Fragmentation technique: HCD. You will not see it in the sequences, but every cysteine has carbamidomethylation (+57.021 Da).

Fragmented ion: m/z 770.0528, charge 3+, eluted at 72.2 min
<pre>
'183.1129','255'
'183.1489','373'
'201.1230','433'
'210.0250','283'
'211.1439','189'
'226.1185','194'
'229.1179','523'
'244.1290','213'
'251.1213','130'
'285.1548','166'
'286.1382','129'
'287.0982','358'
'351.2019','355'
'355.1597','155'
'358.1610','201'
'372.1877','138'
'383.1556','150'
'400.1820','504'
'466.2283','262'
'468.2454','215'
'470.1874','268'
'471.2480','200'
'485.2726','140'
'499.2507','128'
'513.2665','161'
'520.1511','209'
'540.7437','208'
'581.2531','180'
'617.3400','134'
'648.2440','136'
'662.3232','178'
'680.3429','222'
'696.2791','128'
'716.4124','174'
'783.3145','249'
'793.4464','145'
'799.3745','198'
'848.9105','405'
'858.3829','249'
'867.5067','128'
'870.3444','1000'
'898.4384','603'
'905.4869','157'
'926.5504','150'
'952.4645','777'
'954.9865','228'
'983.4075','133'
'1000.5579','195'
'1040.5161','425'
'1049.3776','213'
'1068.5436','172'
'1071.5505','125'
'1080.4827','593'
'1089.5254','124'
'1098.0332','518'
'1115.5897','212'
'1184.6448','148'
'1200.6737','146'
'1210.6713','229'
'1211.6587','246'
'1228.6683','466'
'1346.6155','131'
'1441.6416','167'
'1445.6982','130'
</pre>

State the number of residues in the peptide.
21 residues long.

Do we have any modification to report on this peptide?
No, nothing to report.

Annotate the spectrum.
ion	m/z
y3 +KGF	351.20
y4 +D	466.23
y5 +D	581.25
y6 +D	696.28
y7 +S	783.31
y8 +S	870.34
y10 +PI	1080.48
y10^2+	540.74
y13 +PYT	1441.64
y14^2+ +R	799.37
y15^2+ +V	848.91
y16^2+ +V	898.44
y17^2+ +L	954.99
y19^2+ +GN	1040.52
y20^2+ +D	1098.03
b2 +ID	229.12
b3 +G	286.14
b4 +N	400.18
b5 +L	513.27
b8 +VVR	867.51
b11 +PYT	1228.67
y20-NH3^2+	1089.53
b4-NH3	383.16
a2	201.12
a4	372.19
a5	485.27
a11	1200.67
internal-PI-CO	183.15
internal-PI	211.14
internal-DK	244.13
internal-GNL	285.15
internal-DGN	287.10

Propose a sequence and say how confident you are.
IDGNLVVRPYTPISSDDDKGF (confidence 99%)

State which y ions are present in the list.
y3, y4, y5, y6, y7, y8, y10, y13, y14, y15, y16, y17, y19 and y20.

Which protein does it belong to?
NADH-cytochrome b5 reductase 3 (CYB5R3, P00387), residues 85 to 105.